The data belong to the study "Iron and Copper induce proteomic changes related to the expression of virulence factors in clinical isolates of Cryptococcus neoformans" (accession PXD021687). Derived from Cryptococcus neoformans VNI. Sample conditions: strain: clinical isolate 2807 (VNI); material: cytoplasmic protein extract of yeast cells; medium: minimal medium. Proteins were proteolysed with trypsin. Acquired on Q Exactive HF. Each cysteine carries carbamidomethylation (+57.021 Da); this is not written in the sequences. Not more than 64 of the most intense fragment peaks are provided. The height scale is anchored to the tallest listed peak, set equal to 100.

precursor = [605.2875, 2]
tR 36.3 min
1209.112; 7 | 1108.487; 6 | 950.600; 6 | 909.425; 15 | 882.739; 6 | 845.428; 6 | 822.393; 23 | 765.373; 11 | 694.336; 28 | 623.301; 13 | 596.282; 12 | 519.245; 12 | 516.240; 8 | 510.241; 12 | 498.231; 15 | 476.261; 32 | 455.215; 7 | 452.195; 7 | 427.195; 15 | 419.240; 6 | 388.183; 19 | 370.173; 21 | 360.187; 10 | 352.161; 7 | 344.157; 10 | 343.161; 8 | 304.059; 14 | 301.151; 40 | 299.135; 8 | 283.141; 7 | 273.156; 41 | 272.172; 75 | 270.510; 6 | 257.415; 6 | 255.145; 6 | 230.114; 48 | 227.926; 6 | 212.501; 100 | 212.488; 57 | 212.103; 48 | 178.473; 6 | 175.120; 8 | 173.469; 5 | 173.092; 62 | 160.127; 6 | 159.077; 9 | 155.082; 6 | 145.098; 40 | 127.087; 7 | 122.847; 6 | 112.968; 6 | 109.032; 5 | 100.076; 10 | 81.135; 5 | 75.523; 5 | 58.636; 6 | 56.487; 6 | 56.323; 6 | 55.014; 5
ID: ATGASGAAM[Oxidation]GFPR (secure, 99%)
Formula: C50H80N16O17S
Calculated mass: 1208.5608 Da
Bond coverage: 11 of 12
Species: Cryptococcus neoformans
Measured neutral mass: 1208.560 Da
Order not fixed by the main ion series: A1-T2
Ion assignments: y1 at 175.12, y2 at 272.17, y3 at 419.24, y4 at 476.26, y5 at 623.30, y6 at 694.34, y7 at 765.37, y8 at 822.39, y9 at 909.43, y9++ at 455.22, y11++ at 519.25, b2 at 173.09, b3 at 230.11, b4 at 301.15, b5 at 388.18, b7 at 516.24, y2-NH3 at 255.15, y9-CH4SO at 845.43, y11-H2O++ at 510.24, b2-H2O at 155.08, b3-H2O at 212.10, b4-H2O at 283.14, b5-H2O at 370.17, b6-H2O at 427.20, b7-H2O at 498.23, a2 at 145.10, a4 at 273.16, a5 at 360.19, parent-H2O++ at 596.28, int TG at 159.08